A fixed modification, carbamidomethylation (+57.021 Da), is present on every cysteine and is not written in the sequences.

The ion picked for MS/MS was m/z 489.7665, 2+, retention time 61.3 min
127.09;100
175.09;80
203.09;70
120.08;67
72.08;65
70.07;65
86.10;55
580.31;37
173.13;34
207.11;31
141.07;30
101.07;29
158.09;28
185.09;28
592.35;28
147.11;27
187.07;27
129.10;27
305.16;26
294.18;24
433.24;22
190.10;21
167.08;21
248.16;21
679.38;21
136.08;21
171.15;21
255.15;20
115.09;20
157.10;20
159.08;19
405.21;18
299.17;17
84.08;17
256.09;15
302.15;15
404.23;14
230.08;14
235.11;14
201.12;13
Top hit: ADSIAVQFK (confident)
PTMs: none
Calculated mass: 977.5182 Da
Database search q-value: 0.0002
Measured neutral mass: 977.518 Da
Order not fixed by the main ion series: A1-D2, S3-I4, A5-Q7
Peak annotations: 120.08 (imm(F)), 72.08 (imm(V)), 86.10 (imm(L/I)), 101.07 (imm(Q)), 592.35 (y5), 147.11 (y1), 187.07 (b2), 129.10 (y1-H2O), 294.18 (y2), 159.08 (a2), 405.21 (y3-NH3), 299.17 (internal AVQ), 84.08 (imm(K-NH3)), 256.09 (b3-H2O), 404.23 (y3-H2O)
Likely co-fragmented peptide: AMVVFGQTK (2+), giving 203.09 (b2), 248.16 (y2), 302.15 (b3), 433.24 (y4), 580.31 (y5), 679.38 (y6)

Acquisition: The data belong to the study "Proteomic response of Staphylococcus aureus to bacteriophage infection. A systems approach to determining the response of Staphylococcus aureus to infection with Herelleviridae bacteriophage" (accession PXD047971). Derived from Staphylococcus aureus. The study asks how a phage-resistant clinical Staphylococcus aureus strain of sequence type 239 responds to infection with a Herelleviridae phage. Exponential cultures were either infected with phage vB_SauM-515A1 at MOI 10 or left uninfected for 30 min, in three biological replicates, and analysed by proteomics alongside transcriptomics. Sample details: strain: SA191REV (sequence type 239); material: cells; medium: LB. Proteolytic enzyme: trypsin. The instrument used was Q Exactive HF.